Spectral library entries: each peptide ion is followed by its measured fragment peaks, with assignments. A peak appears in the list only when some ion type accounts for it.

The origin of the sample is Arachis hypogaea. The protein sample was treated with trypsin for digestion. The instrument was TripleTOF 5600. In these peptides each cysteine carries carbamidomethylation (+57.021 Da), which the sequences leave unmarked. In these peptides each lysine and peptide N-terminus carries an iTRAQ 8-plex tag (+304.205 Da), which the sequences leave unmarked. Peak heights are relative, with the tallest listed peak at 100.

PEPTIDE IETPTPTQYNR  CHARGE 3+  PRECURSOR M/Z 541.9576
```
102.053  7 imm. E
158.090  10 y1-NH3
175.117  35 y1
272.135  13 y2-NH3
305.209  44 intact tag
309.154  14 int. PTQ-H2O
327.167  15 int. PTQ
389.692  9 y6²⁺
390.299  22 a1
418.297  100 b1
435.200  8 y3-NH3
452.225  26 y3
519.342  13 a2
547.337  83 b2
580.279  38 y4
620.396  9 a3
630.378  22 b3-H2O
648.383  38 b3
663.320  9 y5-H2O
681.337  61 y5
760.378  13 y6-H2O
761.367  6 y6-NH3
778.374  76 y6
846.494  7 b5
879.435  6 y7
958.479  6 y8-H2O
976.499  18 y8
```
Estimated confidence: almost certain, 99%

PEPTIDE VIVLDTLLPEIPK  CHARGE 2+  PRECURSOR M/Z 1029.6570
```
305.211  17 intact tag
376.285  7 a1
404.274  48 b1
451.314  31 y1
517.362  22 b2
548.343  9 y7-H2O²⁺
548.368  57 y2
616.434  20 b3
661.468  8 y3
729.513  14 b4
762.457  7 y11-H2O²⁺
844.544  13 b5
887.562  42 y5
927.593  6 b6-H2O
945.582  8 b6
1000.615  6 y6
1040.667  7 b7-H2O
1058.694  16 b7
1171.749  22 b8
2058.302  100 parent
```
Estimated confidence: almost certain, 99%